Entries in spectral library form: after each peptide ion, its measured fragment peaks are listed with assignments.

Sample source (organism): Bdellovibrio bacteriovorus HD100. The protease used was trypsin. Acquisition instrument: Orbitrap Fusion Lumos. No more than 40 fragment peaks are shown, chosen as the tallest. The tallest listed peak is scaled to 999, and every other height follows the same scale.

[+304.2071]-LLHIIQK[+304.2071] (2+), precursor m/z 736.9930
226.810	98	?
226.825	726	?
230.170	277	?
233.180	121	?
305.214	337	cleaved tag
323.224	341	?
364.234	97	int(LHI)
388.288	145	?
390.303	291	a1
418.298	963	b1
451.319	708	y1
473.769	114	?
482.781	92	?
503.387	95	a2
517.368	88	?
531.381	801	b2
537.796	86	?
538.302	134	?
562.351	125	y2-NH3
579.377	507	y2
640.445	298	a3
646.406	289	?
668.440	999	b3
680.406	207	?
692.460	869	y3
753.526	173	a4
781.527	772	b4
805.543	394	y4
809.471	227	?
894.606	394	b5
942.603	506	y5
1022.662	197	b6
1024.094	107	?
1055.687	264	y6
1243.818	83	?
1311.850	379	?
1313.848	387	?
1315.860	356	?
1316.859	470	?
1317.861	507	?
Estimated confidence: 0.99

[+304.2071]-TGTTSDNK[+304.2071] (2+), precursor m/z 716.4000
210.209	54	?
217.762	51	?
226.822	999	?
230.170	181	?
233.181	88	?
243.387	81	?
249.396	58	?
305.214	154	cleaved tag
388.287	81	?
406.262	162	b1
413.508	56	?
451.320	164	y1
463.281	73	b2
564.328	73	b3
565.364	332	y2
665.375	80	b4
684.377	104	?
694.385	74	?
707.393	70	precursor-H2O²⁺
745.378	113	?
767.421	150	y4
846.844	61	?
867.436	387	b6
870.061	59	?
934.635	58	?
969.512	73	y6
981.477	155	b7
999.499	104	?
1026.536	195	y7
1127.587	130	?
1200.615	94	?
1257.659	94	?
1270.657	515	?
1272.656	333	?
1273.664	419	?
1274.671	511	?
Estimated confidence: 0.99